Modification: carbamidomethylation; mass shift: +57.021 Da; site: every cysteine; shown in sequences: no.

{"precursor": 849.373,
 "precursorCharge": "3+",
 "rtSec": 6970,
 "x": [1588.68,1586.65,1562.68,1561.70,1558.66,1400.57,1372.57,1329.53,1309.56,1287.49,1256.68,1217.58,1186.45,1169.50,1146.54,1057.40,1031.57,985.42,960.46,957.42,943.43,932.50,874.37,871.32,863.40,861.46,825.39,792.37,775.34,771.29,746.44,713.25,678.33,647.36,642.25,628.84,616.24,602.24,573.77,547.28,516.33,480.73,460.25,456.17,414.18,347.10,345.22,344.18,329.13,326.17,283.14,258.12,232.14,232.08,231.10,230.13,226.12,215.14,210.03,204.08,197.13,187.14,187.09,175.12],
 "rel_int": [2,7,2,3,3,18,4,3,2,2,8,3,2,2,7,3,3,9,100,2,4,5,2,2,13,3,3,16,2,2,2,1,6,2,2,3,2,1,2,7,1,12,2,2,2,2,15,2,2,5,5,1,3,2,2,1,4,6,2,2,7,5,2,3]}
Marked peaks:
- 175.12: y(1) +R
- 232.14: y(2) +G
- 345.22: y(3) +I
- 460.25: y(4) +D
- 547.28: y(5) +S
- 678.33: y(6) +M
- 792.37: y(7) +N
- 863.40: y(8) +A
- 960.46: y(9) +P
- 480.73: y(9)²⁺
- 1146.54: y(10) +W
- 573.77: y(10)²⁺
- 1561.70: y(14)
- 215.14: b(2) +IT
- 344.18: b(3) +E
- 825.39: b(7)
- 985.42: b(8) +C
- 1169.50: b(10) +PS
- 1329.53: b(11) +C
- 1400.57: b(12) +A
- 1586.65: b(13) +W
- 775.34: y(7)-NH3
- 943.43: y(9)-NH3
- 197.13: b(2)-H2O
- 326.17: b(3)-H2O
- 187.14: a(2)
- 957.42: a(8)
- 1558.66: a(13)
- 204.08: int. CA-CO
- 230.13: int. AW-CO
- 231.10: int. TE
- 232.08: int. CA
- 258.12: int. AW
- 283.14: int. PAN
- 414.18: int. PANM
- 456.17: int. SAHC
- 602.24: int. PSCAW
- 616.24: int. PANMSD
Match: ITEWSAHCPSCAWPANMSDIGR (confidence 99%)
PTMs: only the fixed ones
Matched intensity: 82%
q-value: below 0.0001
Measured neutral mass: 2545.097 Da
Residues whose order the peaks leave open: I1-T2, W4-H7, P9-S10
Probably co-isolated: VSCADCPTPYSKDIEMASQPQVADVMAAAKR, 4+, precursor 849.90. Ions: y(5) 516.33, y(6) 647.36, y(7) 746.44, y(8) 861.46, y(9) 932.50, y(10) 1031.57, y(12) 1256.68

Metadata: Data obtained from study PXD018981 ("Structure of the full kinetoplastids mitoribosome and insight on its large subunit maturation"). The study covers Leishmania tarentolae and Trypanosoma cruzi cruzi. Digest: trypsin. MS/MS on Q Exactive, fragmentation by HCD.